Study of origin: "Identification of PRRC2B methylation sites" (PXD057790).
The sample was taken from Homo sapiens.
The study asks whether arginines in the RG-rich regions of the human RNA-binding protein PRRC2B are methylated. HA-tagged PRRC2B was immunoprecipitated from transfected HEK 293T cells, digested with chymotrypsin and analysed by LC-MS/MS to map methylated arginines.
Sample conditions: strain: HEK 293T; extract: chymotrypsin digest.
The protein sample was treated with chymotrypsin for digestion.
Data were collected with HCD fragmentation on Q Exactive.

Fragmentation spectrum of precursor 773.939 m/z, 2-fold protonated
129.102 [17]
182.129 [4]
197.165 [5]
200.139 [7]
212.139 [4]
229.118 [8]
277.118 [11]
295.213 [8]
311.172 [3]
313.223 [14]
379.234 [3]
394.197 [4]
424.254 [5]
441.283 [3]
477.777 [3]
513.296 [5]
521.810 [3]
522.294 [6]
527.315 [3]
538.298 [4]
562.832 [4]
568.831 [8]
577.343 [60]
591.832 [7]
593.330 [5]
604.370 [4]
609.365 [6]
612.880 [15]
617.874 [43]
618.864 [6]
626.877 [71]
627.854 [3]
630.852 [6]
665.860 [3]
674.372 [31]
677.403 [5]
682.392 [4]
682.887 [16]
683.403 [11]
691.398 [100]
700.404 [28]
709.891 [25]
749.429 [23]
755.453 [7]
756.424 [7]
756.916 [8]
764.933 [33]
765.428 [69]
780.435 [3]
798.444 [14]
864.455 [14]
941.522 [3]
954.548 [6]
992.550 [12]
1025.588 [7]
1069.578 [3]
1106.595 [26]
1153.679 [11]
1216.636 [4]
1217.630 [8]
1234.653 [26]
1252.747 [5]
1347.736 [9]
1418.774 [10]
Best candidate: KAIQNKDRAKVEF
Assignment confidence: confident
Runners-up: none in contention
Mods: none | Theoretical neutral mass: 1545.8627 Da | Share of listed intensity explained: 82% | Bonds covered: 12 of 12 | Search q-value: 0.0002 | Protein: SERPINE1 mRNA-binding protein 1 (SERBP1, Q8NC51) | Species: Homo sapiens | Observed mass: 1545.863 Da | Order taken from the database: none
Marked peaks: 394.197 y3, 522.294 y4, 593.330 y5, 749.429 y6, 864.455 y7, 992.550 y8, 1106.595 y9, 1234.653 y10, 1347.736 y11, 674.372 y11++, 1418.774 y12, 709.891 y12++, 200.139 b2, 313.223 b3, 441.283 b4, 798.444 b7, 954.548 b8, 477.777 b8++, 1025.588 b9, 513.296 b9++, 1153.679 b10, 577.343 b10++, 1252.747 b11, 626.877 b11++, 691.398 b12++, 277.118 y2-H2O, 1216.636 y10-H2O, 1217.630 y10-NH3, 665.860 y11-NH3++, 182.129 b2-H2O, 295.213 b3-H2O, 424.254 b4-NH3, 538.298 b5-NH3, 780.435 b7-H2O, 568.831 b10-NH3++, 617.874 b11-H2O++, 682.392 b12-H2O++, 682.887 b12-NH3++, 764.933 precursor-H2O++, 765.428 precursor-NH3++, 229.118 VE internal